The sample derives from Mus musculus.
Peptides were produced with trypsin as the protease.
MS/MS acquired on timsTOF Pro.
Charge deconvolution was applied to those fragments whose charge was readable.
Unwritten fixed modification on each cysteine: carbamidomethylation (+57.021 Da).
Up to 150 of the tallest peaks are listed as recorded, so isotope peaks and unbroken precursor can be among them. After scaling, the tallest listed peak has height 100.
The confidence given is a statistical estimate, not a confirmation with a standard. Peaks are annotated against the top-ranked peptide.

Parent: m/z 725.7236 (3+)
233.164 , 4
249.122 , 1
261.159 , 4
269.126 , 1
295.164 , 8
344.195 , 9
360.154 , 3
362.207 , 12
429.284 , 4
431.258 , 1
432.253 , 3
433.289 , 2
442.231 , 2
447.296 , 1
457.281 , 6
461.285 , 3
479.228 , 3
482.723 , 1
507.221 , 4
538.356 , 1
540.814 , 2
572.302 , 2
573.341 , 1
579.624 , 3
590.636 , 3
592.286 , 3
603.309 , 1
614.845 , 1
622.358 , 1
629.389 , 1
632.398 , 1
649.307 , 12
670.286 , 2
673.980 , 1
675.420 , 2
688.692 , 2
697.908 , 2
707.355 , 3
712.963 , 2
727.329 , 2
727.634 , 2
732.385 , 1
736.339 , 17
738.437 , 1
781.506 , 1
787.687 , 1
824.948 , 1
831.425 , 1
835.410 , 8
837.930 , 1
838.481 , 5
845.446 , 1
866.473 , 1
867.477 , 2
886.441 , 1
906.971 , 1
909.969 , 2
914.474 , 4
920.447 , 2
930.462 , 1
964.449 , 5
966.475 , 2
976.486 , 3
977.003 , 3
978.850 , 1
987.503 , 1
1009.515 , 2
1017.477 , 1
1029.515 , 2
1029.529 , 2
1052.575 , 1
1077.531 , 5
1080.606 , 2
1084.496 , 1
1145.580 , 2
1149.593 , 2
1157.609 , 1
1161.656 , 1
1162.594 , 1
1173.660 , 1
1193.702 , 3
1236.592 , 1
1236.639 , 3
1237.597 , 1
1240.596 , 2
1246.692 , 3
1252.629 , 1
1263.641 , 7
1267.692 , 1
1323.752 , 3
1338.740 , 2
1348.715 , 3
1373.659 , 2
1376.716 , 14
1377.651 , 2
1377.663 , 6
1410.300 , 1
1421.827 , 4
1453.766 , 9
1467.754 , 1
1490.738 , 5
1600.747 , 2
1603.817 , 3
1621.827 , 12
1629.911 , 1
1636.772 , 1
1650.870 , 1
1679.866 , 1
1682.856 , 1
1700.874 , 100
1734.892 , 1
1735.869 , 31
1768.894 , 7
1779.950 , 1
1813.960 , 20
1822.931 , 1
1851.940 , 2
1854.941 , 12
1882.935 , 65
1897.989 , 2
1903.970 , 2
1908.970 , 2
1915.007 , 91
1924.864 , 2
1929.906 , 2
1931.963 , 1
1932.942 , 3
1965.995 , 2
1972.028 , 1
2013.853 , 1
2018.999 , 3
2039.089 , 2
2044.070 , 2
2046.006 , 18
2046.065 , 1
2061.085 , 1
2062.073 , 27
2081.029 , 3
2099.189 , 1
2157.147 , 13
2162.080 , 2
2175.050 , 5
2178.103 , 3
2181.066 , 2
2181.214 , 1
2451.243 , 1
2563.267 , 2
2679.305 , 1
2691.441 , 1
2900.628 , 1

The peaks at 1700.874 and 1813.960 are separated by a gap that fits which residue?
It works out to 113.086, which fits leucine or isoleucine (L/I) (residue mass 113.084).

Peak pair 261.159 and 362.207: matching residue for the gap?
Difference 101.048, in line with threonine (T) (residue mass 101.048).

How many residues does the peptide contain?
Peptide length = 19 residues.

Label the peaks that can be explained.
y(4) 432.253
y(5) +C 592.286
y(6) +G 649.307
y(7) +S 736.339
y(8) +V 835.410
y(9) +E 964.449
y(9)^2 482.723
y(10) +L 1077.531
y(11) +Y 1240.596
y(12) +H 1377.663
y(13) +L 1490.738
y(14) +L 1603.817
y(15) +P 1700.874
y(16) +L 1813.960
y(17) +T 1915.007
y(18) +F 2062.073
b(2) +LF 261.159
b(3) +T 362.207
y(15)-H2O 1682.856
y(17)-NH3 1897.989
y(18)-H2O 2044.070
b(3)-H2O 344.195
b(4)-H2O 457.281
b(9)-H2O^2 540.814
b(10)-H2O 1193.702
b(12)-H2O 1421.827
a(2) 233.164
FT internal 249.122
PLLH internal 461.285

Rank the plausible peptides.
LFTLPLLHYLEVSGCGSLR
ID confidence: 99%

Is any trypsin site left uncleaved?
It has none.

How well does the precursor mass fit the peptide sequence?
-3.1 ppm, based on a calculated m/z of 725.7259.